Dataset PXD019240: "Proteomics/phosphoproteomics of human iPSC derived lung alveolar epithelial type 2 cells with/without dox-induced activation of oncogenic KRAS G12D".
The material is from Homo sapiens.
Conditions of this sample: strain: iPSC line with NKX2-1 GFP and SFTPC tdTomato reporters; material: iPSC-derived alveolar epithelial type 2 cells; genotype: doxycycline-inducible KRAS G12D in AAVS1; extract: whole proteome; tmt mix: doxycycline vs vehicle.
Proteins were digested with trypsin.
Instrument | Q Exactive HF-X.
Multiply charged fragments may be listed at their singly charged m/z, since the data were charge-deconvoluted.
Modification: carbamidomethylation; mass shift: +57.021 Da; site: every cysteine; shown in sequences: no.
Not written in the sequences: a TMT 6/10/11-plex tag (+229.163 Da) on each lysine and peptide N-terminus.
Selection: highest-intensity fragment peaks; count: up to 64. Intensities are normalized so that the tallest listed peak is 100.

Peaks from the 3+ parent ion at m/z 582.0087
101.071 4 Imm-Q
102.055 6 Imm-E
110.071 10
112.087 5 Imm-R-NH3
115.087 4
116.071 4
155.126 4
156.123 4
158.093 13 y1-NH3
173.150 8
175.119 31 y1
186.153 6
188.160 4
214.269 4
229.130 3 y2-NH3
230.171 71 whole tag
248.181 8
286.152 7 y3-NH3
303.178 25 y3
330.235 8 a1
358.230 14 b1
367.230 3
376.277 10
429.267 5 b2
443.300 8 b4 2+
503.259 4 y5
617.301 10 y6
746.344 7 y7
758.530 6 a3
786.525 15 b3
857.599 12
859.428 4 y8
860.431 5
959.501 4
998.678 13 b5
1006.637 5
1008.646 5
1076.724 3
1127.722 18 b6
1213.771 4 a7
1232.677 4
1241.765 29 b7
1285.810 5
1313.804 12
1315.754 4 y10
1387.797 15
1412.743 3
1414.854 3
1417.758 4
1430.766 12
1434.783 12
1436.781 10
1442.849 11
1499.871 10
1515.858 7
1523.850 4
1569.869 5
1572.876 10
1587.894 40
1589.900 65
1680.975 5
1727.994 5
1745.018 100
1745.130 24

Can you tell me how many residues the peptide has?
Residues: 12.

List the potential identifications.
1. QAKVLENAEGAR: near certain

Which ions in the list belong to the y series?
y1, y3, y5, y6, y7, y8 and y10.

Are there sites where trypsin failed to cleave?
Yes, 1: after K3.

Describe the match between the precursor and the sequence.
Calc. m/z 582.0088, error -0.1 ppm.